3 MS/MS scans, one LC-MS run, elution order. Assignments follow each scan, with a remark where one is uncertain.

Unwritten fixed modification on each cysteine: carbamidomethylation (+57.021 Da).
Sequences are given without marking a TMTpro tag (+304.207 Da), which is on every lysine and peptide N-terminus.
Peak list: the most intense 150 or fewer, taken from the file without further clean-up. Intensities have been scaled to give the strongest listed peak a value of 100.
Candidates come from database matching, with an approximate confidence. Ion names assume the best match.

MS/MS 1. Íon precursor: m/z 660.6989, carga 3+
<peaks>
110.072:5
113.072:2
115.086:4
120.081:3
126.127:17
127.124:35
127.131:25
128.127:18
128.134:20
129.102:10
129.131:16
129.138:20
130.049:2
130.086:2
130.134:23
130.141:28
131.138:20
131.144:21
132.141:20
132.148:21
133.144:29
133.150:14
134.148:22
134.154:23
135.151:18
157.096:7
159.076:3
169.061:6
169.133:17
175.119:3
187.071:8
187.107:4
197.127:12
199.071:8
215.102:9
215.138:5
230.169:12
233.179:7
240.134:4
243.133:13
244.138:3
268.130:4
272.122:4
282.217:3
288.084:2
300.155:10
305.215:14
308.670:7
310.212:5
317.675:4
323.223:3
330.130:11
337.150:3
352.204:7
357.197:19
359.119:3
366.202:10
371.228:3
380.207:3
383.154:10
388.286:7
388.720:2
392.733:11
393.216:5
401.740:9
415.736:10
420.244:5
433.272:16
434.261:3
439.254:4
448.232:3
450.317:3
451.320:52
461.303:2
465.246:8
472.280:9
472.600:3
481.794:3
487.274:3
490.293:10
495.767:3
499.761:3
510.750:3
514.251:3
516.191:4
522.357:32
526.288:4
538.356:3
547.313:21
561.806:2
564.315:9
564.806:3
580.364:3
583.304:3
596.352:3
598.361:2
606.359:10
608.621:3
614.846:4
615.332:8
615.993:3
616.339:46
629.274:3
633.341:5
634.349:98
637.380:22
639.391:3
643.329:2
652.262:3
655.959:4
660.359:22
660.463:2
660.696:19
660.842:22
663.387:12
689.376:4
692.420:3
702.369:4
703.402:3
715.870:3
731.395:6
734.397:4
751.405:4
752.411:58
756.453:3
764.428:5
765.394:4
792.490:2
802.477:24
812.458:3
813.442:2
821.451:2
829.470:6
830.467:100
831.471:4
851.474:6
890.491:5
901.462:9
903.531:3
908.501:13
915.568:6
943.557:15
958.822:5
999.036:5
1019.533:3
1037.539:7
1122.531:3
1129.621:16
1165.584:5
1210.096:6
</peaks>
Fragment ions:
mz,ion
126.127,tag reporter
127.124,tag reporter
127.131,tag reporter
128.127,tag reporter
128.134,tag reporter
129.102,GV-CO internal
129.131,tag reporter
129.138,tag reporter
130.134,tag reporter
130.141,tag reporter
131.138,tag reporter
131.144,tag reporter
132.141,tag reporter
132.148,tag reporter
133.144,tag reporter
133.150,tag reporter
134.148,tag reporter
134.154,tag reporter
135.151,tag reporter
157.096,GV internal
159.076,EG-CO internal
169.061,EG-H2O internal
169.133,PV-CO internal
187.071,EG internal
187.107,VD-CO internal
197.127,PV internal
215.102,VD internal
215.138,IE-CO internal
243.133,IE internal
244.138,IE internal iso1
272.122,GVD internal
300.155,IEG internal
305.215,intact tag
310.212,PVI internal
330.130,VDD internal
433.272,b1
439.254,PVIE internal
451.320,y1
472.280,b2-H2O
490.293,b2
522.357,y2
547.313,b3
616.339,b4-H2O
634.349,b4
637.380,y3
660.696,precursor^3
703.402,a5
731.395,b5
734.397,y4-H2O
752.411,y4
802.477,a6
812.458,b6-H2O
813.442,b6-NH3
830.467,b6
831.471,b6 iso1
851.474,y5
890.491,y6-H2O
908.501,y6
943.557,b7
1019.533,y7-H2O
1037.539,y7
1129.621,b9
Putative peptide: QGGSPVIEGVDDAK (secure)

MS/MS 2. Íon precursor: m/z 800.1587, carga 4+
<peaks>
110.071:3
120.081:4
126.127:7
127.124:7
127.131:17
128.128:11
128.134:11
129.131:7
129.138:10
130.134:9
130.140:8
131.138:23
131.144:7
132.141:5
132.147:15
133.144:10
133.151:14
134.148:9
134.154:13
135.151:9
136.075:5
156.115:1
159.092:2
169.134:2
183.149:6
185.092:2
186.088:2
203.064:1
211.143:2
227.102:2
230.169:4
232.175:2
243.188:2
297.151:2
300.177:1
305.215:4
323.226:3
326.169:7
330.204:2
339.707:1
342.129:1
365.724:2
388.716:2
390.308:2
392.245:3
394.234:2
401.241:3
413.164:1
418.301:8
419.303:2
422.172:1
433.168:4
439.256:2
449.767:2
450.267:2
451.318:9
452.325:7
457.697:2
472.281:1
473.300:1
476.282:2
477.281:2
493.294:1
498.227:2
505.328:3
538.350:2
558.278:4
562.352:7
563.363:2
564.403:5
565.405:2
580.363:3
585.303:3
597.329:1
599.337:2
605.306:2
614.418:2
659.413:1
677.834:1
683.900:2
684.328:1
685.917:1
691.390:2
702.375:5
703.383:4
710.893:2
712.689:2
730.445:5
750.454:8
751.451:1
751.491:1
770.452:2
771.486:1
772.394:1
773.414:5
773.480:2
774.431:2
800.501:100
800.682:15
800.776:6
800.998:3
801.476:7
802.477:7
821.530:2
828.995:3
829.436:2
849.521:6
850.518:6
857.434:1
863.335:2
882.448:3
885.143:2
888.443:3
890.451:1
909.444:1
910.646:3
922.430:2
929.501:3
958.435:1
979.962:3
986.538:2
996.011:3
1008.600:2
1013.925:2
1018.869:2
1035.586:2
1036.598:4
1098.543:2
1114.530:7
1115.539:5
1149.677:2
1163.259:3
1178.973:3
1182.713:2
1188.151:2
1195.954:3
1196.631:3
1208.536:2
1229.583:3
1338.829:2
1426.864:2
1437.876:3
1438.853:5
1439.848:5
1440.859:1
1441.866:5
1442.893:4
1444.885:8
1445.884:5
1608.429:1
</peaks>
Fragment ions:
mz,ion
126.127,tag reporter
127.124,tag reporter
127.131,tag reporter
128.128,tag reporter
128.134,tag reporter
129.131,tag reporter
129.138,tag reporter
130.134,tag reporter
130.140,tag reporter
131.138,tag reporter
131.144,tag reporter
132.141,tag reporter
132.147,tag reporter
133.144,tag reporter
133.151,tag reporter
134.148,tag reporter
134.154,tag reporter
135.151,tag reporter
136.075,imm. Y
305.215,intact tag
392.245,b1
476.282,y4
505.328,b2
562.352,b3
659.413,b4
702.375,y6
703.383,y6 iso1
730.445,b5
773.414,y7
888.443,y8
979.962,y18^2
1114.530,y10
1115.539,y10 iso1
1229.583,y11
Putative peptide: SLGPAAPIIDSPYGDPIDPEDAPESITR (probable)

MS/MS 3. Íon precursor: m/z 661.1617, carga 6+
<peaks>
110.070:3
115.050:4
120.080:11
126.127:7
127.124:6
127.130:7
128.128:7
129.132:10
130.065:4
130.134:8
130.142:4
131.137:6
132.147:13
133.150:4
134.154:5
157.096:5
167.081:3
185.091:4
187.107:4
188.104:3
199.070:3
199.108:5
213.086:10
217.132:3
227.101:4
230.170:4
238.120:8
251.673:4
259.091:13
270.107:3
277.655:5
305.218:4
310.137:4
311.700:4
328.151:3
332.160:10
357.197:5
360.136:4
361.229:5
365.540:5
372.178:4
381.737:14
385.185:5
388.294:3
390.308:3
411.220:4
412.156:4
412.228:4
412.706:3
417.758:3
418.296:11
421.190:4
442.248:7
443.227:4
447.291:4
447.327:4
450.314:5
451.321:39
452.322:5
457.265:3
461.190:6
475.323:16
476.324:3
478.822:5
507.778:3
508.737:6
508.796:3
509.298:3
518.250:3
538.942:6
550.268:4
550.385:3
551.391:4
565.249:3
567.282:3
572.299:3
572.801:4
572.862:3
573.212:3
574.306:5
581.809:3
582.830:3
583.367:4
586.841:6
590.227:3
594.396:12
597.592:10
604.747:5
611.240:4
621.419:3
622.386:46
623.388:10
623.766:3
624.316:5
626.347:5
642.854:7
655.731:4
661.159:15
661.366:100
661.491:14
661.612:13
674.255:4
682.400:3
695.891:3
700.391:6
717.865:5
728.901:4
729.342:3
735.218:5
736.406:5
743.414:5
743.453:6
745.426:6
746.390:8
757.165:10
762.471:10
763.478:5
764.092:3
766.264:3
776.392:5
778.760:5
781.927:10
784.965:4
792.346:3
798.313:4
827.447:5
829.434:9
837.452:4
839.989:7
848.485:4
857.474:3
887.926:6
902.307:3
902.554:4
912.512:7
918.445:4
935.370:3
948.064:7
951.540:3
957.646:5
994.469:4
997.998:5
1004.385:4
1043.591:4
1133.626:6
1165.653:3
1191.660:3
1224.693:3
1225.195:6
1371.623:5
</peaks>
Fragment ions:
mz,ion
120.080,imm. F
126.127,tag reporter
127.124,tag reporter
127.130,tag reporter
128.128,tag reporter
129.132,tag reporter
130.134,tag reporter
130.142,tag reporter
131.137,tag reporter
132.147,tag reporter
133.150,tag reporter
134.154,tag reporter
328.151,PET internal
332.160,FPS internal
372.178,EEL internal
381.737,y4^2
390.308,a1
418.296,b1
421.190,CIF internal
447.327,a2
451.321,y1
452.322,y1 iso1
461.190,ETTE internal
475.323,b2
476.324,b2 iso1
550.385,y2
567.282,PSAPDV internal
582.830,y8^2
594.396,a3
622.386,b3
623.388,b3 iso1
661.159,precursor^6
762.471,y4
763.478,y4 iso1
848.485,b5
Putative peptide: IGFPETTEEELEEIASENSDCIFPSAPDVK (uncertain)

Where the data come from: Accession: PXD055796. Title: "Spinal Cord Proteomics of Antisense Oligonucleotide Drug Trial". Species of origin: Homo sapiens. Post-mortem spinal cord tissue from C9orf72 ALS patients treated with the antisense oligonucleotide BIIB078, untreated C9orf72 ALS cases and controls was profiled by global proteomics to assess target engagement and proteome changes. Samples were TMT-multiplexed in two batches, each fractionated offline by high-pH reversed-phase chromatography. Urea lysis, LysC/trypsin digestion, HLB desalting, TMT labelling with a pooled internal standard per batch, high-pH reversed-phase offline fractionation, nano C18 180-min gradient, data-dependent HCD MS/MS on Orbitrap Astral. Sample details: run type: fraction series; material: spinal cord tissue; extract: high-pH reversed-phase peptide fraction; fraction: 55. Digestion: trypsin. How were the spectra acquired? On Orbitrap Astral, using HCD.